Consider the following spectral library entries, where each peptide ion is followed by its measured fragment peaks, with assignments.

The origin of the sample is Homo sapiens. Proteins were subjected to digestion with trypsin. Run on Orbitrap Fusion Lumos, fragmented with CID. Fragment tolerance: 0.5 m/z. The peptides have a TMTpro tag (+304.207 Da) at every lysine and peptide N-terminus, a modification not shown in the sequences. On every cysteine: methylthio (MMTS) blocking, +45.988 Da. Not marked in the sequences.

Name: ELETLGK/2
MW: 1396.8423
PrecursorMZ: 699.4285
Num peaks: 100
230.2 74
304.1 33
305.2 83
388.1 64
406.3 75 a1
418.4 43
434.3 451 b1
436.2 44
451.4 307 y1
485.2 32
508.4 748 y2
509.3 69 y2 M+1
519.4 34 a2
534.1 47
547.3 227 b2
548.4 384
552.1 32
560.3 54
621.4 208 y3
622.4 64 y3 M+1
632.3 30
633.6 73
643.0 53
648.3 31 a3
649.9 63
656.3 38
658.6 32
661.6 30
663.4 55
666.2 74
667.4 175
675.1 72
676.4 607 b3
677.5 238 b3 M+1
681.3 172
682.4 37
684.8 105
690.5 422 parent-H2O++
691.3 92
692.3 51
693.6 67
709.7 67
711.1 33
722.4 540 y4
723.4 137 y4 M+1
749.4 39 a4
757.1 31
759.4 73 b4-H2O
760.7 57
766.3 268
766.9 43
775.3 93
776.2 31
777.4 196 b4
790.7 36
804.1 44
810.3 35
812.4 43
833.5 75 y5-H2O
839.2 36
846.5 61
847.3 75
851.5 309 y5
852.4 38 y5 M+1
862.4 63
872.4 135 b5-H2O
873.4 46 b5-H2O M+1
880.2 74
885.1 40
890.5 399 b5
891.6 49 b5 M+1
903.4 33
934.3 38
947.5 234 b6
948.5 34 b6 M+1
964.6 446 y6
965.5 126 y6 M+1
968.9 53
984.4 37
986.6 31
1001.7 32
1093.6 100
1152.5 31
1165.7 91
1166.7 95
1168.7 149
1169.6 37
1219.5 58
1225.7 67
1236.7 444
1237.7 945
1238.6 415
1239.6 426
1240.7 125
1241.8 222
1242.7 999
1243.7 728
1244.8 196
1266.7 38
1270.6 38
P(correct): 0.99

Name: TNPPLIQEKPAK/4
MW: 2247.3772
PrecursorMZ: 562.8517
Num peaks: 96
305.3 11
310.3 120 y3++
345.6 42
346.4 10
388.3 37
402.4 21
414.1 25
414.8 23
430.9 23
434.8 12
437.0 14
442.5 26
451.3 42 y1
453.8 16
459.5 12
470.2 32
470.9 187 b6++
473.8 13
474.6 19
478.3 11
480.9 14
483.2 14
501.0 14
504.2 14
506.9 11
512.9 68
513.7 13
515.6 16
519.3 16
520.3 48 b2
521.3 18 b2 M+1
522.3 23 y2
524.6 11
525.5 24
526.5 91 y4++ or b7-NH3++
527.3 13
529.4 10
534.0 10
534.8 42 b7++
535.5 14
538.1 46
539.0 11
540.9 21
544.2 999
545.4 34
546.4 12
547.7 29
548.5 34
549.6 12
550.8 33
551.8 29
553.7 82
554.3 28
555.8 27
556.7 39
558.0 12
577.1 26
590.8 54
591.6 25
598.2 12
599.5 104 b8++
600.4 13
607.8 16
617.6 12
618.4 59
619.4 526 y3
620.4 91 y3 M+1
621.5 13
622.4 12
641.3 17
650.4 13
655.1 49
659.4 18
674.8 28
683.0 18
690.4 40
691.3 12
694.1 13
697.2 17
698.7 24
705.3 11
711.3 16
718.2 13
756.7 16
763.5 60
764.4 18
765.8 32
766.5 61
767.7 15
815.6 143 b9++
816.5 19
827.6 38 b5
838.4 24
839.4 12
940.6 36 b6
964.5 11
P(correct): 0.99